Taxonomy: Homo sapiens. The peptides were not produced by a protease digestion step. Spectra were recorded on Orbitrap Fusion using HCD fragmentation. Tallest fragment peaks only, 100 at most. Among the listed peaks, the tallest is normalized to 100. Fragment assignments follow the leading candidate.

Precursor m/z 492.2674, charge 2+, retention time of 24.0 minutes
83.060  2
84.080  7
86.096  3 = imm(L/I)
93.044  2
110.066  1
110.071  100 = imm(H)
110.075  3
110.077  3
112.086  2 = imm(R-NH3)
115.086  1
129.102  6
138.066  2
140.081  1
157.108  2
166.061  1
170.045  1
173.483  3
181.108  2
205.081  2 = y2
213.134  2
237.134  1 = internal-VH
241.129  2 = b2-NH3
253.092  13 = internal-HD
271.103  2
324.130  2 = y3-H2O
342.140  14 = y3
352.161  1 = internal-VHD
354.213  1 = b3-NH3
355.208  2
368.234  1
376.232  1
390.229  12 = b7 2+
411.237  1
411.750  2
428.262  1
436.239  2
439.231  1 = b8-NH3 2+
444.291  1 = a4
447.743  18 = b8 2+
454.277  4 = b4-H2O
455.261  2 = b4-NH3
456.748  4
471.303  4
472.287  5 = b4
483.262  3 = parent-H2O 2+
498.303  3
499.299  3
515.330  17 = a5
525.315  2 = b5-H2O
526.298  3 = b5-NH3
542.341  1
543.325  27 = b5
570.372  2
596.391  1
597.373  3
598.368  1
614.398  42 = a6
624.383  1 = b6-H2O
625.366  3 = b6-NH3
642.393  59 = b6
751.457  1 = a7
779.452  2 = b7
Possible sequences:
- RTLTAVHDA 0.99
Calculated mass: 982.5196 Da
Cleavages seen: 5 of 8
Taxon: Homo sapiens
Neutral mass: 982.520 Da
Stretches of unproven order: R1-T4